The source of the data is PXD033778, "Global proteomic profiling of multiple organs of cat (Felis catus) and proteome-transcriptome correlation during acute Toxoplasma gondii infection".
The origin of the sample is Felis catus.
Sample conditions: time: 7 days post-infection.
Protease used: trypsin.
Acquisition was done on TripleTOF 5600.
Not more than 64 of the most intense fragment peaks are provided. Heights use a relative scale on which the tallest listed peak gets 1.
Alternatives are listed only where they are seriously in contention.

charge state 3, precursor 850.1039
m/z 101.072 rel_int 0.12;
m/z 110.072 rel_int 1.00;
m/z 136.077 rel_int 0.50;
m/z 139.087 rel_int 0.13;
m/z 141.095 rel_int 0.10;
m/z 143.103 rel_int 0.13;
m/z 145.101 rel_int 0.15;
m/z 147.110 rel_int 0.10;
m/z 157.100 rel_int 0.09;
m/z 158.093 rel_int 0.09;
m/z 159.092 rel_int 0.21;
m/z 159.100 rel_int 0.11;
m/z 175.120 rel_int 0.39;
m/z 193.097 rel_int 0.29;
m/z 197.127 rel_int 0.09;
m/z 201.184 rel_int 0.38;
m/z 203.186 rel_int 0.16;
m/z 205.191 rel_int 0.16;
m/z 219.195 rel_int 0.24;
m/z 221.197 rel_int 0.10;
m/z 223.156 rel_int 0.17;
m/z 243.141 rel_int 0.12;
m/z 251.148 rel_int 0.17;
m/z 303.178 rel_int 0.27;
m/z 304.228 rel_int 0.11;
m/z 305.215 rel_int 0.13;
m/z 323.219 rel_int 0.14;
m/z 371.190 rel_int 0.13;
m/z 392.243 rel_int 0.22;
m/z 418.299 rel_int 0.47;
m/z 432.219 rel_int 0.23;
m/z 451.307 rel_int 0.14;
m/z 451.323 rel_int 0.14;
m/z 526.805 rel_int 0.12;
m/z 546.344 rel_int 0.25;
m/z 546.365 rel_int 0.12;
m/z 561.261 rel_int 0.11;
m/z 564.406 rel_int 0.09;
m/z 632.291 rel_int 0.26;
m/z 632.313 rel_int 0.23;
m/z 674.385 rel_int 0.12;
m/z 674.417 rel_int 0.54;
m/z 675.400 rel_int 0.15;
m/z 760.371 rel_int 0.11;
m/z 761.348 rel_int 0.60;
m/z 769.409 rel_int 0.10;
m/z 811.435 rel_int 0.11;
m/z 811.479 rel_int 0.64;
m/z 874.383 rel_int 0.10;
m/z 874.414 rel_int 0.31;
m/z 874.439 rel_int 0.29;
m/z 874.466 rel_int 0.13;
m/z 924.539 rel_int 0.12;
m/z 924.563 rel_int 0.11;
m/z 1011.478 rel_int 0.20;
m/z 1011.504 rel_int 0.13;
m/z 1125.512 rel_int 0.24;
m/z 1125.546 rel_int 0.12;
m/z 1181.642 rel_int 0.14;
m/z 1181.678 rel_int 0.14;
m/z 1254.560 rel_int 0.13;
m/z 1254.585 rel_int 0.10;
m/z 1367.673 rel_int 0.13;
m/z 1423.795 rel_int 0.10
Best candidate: (itraq8)-LQQHIQELENHLEAEEGAR - confident, 99%
Precursor mass error: -3.4 ppm | Matched intensity: 50% | Bonds covered: 17 of 18 | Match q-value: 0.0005 | Protein: Myosin heavy chain 14 (MYH14, A0ABI8A7B1) | Position in protein: 916-934 | Species: Felis catus | Precursor neutral mass: 2547.290 Da | Order taken from the database: G17-A18
Fragment matches: 175.12 is y1; 303.18 is y3; 432.22 is y4; 561.26 is y5; 632.29 is y6; 761.35 is y7; 874.44 is y8; 1011.48 is y9; 1125.51 is y10; 1254.56 is y11; 1367.67 is y12; 418.30 is b1; 546.37 is b2; 674.42 is b3; 811.48 is b4; 924.56 is b5; 526.81 is b6^2; 1181.64 is b7; 1423.80 is b9; 769.41 is b10^2; 158.09 is y1-17; 101.07 is imm. Q; 110.07 is imm. H; 305.22 is tag ion